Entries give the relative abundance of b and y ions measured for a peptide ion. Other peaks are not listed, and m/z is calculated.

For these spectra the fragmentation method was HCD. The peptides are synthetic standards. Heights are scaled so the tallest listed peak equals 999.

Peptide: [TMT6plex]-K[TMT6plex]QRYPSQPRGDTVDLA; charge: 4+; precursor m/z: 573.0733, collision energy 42
203.139: 110 <y(2)>,
291.201: 40 <b(3)³⁺>,
294.218: 50 <b(1)²⁺>,
358.247: 30 <b(2)²⁺>,
406.917: 20 <b(6)³⁺>,
436.298: 120 <b(3)²⁺>,
449.603: 40 <b(7)³⁺>,
517.829: 20 <b(4)²⁺>,
533.988: 60 <b(9)³⁺>,
552.995: 30 <b(10)³⁺>,
587.428: 20 <b(1)>,
591.337: 999 <b(11)³⁺>,
609.872: 40 <b(6)²⁺>,
625.020: 270 <b(12)³⁺>,
658.042: 130 <b(13)³⁺>,
673.901: 130 <b(7)²⁺>,
696.385: 979 <b(14)³⁺>,
886.502: 30 <b(11)²⁺>

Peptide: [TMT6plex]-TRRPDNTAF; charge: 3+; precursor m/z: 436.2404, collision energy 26
166.086: 629 <y(1)>,
237.123: 110 <y(2)>,
322.214: 80 <b(3)²⁺>,
428.254: 999 <b(5)²⁺>,
485.275: 150 <b(6)²⁺>,
535.799: 230 <b(7)²⁺>,
571.317: 799 <b(8)²⁺>

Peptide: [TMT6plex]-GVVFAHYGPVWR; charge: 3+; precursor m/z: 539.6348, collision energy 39
175.119: 250 <y(1)>,
279.163: 30 <y(4)²⁺>,
287.192: 50 <b(1)>,
361.198: 50 <y(2)>,
386.260: 300 <b(2)>,
420.750: 170 <b(6)²⁺>,
457.735: 110 <y(7)²⁺>,
460.267: 20 <y(3)>,
485.328: 629 <b(3)>,
493.254: 10 <y(8)²⁺>,
502.282: 40 <b(7)²⁺>,
530.792: 90 <b(8)²⁺>,
557.319: 190 <y(4)>,
614.341: 809 <y(5)>,
628.853: 20 <b(10)²⁺>,
632.397: 849 <b(4)>,
703.434: 999 <b(5)>,
777.404: 719 <y(6)>,
840.493: 30 <b(6)>,
914.463: 120 <y(7)>,
985.500: 50 <y(8)>,
1132.569: 20 <y(9)>

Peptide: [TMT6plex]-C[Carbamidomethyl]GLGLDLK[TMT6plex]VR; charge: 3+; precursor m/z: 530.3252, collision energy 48
175.119: 999 <y(1)>,
274.187: 160 <y(2)>,
316.226: 30 <y(3)²⁺>,
372.768: 480 <y(4)²⁺>,
390.201: 420 <b(1)>,
430.282: 20 <y(5)²⁺>,
447.222: 589 <b(2)>,
560.306: 320 <b(3)>,
571.877: 30 <y(8)²⁺>,
600.387: 50 <y(9)²⁺>,
617.328: 549 <b(4)>,
658.394: 30 <b(8)²⁺>,
707.928: 30 <b(9)²⁺>,
730.412: 80 <b(5)>,
744.529: 120 <y(4)>,
845.439: 400 <b(6)>,
859.556: 70 <y(5)>,
958.523: 50 <b(7)>,
1029.662: 70 <y(7)>,
1199.767: 50 <y(9)>